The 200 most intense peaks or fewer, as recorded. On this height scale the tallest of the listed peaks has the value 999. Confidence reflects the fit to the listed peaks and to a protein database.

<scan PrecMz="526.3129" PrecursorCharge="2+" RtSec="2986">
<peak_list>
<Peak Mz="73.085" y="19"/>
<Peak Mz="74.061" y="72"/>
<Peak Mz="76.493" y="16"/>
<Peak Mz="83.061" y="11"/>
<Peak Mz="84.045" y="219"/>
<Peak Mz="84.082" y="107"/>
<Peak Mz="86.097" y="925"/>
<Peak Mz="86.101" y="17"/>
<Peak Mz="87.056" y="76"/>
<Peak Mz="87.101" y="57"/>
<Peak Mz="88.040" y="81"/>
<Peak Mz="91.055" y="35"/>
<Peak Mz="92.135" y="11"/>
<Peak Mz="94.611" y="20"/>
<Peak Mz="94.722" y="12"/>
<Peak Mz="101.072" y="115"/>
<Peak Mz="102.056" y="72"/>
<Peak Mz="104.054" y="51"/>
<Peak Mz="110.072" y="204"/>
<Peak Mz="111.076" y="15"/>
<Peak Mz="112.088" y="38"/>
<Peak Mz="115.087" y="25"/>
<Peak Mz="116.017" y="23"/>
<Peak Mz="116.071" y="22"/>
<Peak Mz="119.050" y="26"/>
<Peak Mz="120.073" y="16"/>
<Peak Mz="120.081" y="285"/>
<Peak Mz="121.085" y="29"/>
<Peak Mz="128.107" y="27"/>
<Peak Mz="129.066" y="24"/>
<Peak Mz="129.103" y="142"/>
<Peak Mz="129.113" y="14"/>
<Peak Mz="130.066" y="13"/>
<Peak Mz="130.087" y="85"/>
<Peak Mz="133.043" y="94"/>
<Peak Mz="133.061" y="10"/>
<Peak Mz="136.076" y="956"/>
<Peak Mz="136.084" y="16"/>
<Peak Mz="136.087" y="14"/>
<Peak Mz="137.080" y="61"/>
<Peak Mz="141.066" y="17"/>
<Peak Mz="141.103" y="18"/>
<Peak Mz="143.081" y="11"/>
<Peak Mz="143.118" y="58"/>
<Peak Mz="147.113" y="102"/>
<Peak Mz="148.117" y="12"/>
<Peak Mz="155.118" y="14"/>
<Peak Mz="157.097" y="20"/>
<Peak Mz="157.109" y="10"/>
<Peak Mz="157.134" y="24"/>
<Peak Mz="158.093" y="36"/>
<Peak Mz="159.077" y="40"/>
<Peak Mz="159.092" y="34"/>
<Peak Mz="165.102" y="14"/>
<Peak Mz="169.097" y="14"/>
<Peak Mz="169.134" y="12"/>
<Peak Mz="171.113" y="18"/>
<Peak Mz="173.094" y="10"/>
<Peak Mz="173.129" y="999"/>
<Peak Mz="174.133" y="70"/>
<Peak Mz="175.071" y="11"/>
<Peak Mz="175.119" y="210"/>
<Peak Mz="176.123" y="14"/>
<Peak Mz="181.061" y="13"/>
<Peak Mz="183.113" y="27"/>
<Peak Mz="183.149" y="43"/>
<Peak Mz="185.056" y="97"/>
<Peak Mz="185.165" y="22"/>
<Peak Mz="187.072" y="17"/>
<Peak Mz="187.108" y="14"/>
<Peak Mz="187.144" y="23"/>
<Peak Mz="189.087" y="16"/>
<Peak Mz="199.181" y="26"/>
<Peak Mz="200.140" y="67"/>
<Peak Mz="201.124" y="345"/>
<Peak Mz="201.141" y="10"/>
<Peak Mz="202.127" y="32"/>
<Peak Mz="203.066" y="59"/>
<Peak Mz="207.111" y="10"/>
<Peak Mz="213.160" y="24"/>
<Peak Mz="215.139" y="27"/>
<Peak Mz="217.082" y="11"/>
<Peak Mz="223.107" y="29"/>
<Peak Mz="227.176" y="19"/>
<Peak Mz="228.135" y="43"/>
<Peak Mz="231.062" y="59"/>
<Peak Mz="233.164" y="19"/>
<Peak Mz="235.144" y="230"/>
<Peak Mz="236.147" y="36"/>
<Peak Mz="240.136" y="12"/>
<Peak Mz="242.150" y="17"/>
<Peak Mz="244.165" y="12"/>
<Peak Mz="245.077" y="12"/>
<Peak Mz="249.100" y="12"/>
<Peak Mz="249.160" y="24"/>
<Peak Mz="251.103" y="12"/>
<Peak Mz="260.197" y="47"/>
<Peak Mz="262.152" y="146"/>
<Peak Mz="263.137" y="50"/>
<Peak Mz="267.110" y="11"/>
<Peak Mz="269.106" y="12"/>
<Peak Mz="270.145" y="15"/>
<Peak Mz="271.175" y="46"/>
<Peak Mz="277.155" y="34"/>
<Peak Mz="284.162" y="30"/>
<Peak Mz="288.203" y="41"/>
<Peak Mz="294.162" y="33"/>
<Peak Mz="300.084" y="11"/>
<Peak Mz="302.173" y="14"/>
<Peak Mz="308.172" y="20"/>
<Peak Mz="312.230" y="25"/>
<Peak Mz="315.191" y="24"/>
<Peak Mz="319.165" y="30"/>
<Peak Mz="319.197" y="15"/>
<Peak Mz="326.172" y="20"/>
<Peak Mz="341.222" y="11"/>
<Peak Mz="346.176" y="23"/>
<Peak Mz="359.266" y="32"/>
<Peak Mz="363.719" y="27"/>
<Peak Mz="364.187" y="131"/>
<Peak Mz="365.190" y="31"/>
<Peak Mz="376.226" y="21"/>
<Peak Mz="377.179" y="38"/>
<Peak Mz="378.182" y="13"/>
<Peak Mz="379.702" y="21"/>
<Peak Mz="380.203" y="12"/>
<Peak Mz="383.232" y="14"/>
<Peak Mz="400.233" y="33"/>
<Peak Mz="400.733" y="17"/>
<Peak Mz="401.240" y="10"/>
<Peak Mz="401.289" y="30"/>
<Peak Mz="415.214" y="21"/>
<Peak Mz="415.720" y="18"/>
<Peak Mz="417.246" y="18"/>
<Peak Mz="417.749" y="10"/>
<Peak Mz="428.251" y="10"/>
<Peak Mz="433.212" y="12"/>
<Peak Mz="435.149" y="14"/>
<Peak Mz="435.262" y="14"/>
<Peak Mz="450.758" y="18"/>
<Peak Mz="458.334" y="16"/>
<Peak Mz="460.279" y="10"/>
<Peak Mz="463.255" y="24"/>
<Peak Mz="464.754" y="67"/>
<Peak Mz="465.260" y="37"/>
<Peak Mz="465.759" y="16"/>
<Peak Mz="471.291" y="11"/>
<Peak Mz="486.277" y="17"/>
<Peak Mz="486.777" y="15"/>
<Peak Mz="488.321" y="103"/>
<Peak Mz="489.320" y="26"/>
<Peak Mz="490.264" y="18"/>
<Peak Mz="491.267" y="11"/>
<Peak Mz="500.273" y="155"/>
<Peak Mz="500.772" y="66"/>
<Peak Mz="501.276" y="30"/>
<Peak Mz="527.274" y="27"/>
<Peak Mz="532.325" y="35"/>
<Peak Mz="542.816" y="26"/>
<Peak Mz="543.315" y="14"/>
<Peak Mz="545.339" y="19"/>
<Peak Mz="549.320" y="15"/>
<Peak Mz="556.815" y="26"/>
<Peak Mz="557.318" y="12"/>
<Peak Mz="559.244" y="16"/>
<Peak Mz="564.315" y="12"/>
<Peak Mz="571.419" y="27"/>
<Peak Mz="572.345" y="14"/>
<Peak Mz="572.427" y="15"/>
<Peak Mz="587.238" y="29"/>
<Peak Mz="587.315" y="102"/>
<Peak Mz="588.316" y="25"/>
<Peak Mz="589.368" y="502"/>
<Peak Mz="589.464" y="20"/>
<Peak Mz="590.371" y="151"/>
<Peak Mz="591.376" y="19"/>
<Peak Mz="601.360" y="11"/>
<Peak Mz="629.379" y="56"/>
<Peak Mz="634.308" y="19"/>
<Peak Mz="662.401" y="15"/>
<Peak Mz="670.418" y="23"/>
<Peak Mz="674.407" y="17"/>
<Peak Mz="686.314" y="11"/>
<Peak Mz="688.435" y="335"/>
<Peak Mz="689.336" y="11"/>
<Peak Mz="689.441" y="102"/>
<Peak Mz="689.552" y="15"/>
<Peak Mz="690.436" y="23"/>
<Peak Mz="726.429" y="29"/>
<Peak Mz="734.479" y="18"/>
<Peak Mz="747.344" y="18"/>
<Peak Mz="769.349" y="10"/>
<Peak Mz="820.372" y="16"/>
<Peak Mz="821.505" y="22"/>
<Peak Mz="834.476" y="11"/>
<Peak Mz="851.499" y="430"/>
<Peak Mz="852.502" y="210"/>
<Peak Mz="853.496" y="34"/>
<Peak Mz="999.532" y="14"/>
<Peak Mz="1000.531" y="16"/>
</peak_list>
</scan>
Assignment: SLYVTSLIR
Est. probability: 99%
Other possibilities: none close
Modifications: none
Chemical formula: C48H82N12O14
Precursor mass error: +3.7 ppm
Intensity explained: 54%
Neutral mass: 1050.611 Da
Order not fixed by the main ion series: S1-L2
Peak labels: 175.119: y1 +R; 288.203: y2 +I; 401.289: y3 +L; 488.321: y4 +S; 589.368: y5 +T; 688.435: y6 +V; 851.499: y7 +Y; 201.124: b2 +SL; 364.187: b3 +Y; 463.255: b4 +V; 157.109: y1-H2O; 158.093: y1-NH3; 271.175: y2-NH3; 471.291: y4-NH3; 572.345: y5-NH3; 834.476: y7-NH3; 417.246: y7-H2O²⁺; 183.113: b2-H2O; 346.176: b3-H2O; 173.129: a2; 435.262: a4; 189.087: int(TS); 199.181: int(LI-CO); 227.176: int(LI); 249.160: int(LY-CO); 277.155: int(LY); 284.162: int(TSL-H2O); 302.173: int(TSL); 376.226: int(LYV); 401.240: int(VTSL); 74.061: immonium T; 86.097: immonium L/I; 112.088: immonium R-NH3; 129.113: immonium R; 136.076: immonium Y; 87.101: immonium L/I isotope; 137.080: immonium Y isotope; 174.133: a2 isotope; 176.123: y1 isotope; 202.127: b2 isotope; 365.190: b3 isotope; 417.749: y7-H2O²⁺ isotope; 489.320: y4 isotope; 590.371: y5 isotope; 591.376: y5 2nd isotope; 689.441: y6 isotope; 852.502: y7 isotope

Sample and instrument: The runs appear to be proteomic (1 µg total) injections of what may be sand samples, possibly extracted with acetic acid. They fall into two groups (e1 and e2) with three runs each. Digestion of the proteins employed trypsin. MS2 fragmentation method: HCD.